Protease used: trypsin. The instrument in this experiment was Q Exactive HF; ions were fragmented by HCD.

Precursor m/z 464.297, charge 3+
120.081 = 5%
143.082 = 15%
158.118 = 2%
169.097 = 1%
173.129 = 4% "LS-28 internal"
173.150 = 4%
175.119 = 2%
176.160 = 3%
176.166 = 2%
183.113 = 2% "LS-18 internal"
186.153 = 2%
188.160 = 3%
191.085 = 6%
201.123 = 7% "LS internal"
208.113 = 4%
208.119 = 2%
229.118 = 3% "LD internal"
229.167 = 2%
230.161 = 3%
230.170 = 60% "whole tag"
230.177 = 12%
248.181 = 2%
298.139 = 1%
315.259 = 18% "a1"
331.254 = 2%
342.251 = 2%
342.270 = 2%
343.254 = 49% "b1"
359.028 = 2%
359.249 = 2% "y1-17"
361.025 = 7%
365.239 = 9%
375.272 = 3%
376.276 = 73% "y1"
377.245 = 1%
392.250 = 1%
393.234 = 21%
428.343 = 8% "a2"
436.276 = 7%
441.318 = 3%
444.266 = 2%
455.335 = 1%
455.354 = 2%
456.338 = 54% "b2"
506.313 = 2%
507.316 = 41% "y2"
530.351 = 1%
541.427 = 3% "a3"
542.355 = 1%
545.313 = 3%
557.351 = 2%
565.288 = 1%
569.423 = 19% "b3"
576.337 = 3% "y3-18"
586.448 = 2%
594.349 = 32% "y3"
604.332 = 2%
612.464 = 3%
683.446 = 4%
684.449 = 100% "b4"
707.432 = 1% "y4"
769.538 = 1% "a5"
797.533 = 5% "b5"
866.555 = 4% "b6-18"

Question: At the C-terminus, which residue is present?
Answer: K, that is, lysine.

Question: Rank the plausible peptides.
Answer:
- [TMT6plex]-LILDLSMK[TMT6plex] (0.99)

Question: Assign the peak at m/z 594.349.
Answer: The peak at m/z 594.349 is the ion y3, which here means the last 3 residues (SMK), charge 1+.

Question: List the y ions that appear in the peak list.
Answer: y1, y2, y3 and y4.

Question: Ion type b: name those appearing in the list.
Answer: b1, b2, b3, b4 and b5.